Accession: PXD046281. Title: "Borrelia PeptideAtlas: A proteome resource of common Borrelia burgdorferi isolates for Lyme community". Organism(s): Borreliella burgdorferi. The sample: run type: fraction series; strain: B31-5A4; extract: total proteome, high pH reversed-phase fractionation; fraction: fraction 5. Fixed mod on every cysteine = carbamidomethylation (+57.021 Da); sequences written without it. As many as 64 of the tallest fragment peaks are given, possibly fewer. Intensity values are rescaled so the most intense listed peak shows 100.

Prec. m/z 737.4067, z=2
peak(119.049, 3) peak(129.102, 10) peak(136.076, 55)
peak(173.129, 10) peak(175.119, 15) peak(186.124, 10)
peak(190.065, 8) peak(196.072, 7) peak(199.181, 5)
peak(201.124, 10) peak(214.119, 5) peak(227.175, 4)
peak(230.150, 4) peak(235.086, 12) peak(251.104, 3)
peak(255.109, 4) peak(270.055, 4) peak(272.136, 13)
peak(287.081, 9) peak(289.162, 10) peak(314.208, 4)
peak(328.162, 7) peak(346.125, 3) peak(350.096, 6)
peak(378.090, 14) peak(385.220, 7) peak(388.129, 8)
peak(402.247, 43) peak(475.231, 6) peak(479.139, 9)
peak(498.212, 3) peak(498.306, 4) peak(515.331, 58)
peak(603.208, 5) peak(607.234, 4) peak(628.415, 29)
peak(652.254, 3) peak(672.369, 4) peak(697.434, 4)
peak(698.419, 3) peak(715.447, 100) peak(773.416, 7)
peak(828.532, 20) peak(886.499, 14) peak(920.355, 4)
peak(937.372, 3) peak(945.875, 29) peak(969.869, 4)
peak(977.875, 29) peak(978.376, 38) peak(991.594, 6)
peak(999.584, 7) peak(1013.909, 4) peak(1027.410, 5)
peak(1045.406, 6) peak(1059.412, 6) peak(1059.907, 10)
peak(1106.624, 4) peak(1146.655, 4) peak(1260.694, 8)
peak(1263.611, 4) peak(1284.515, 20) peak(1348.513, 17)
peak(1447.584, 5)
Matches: no confident match
Observed mass: 1472.799 Da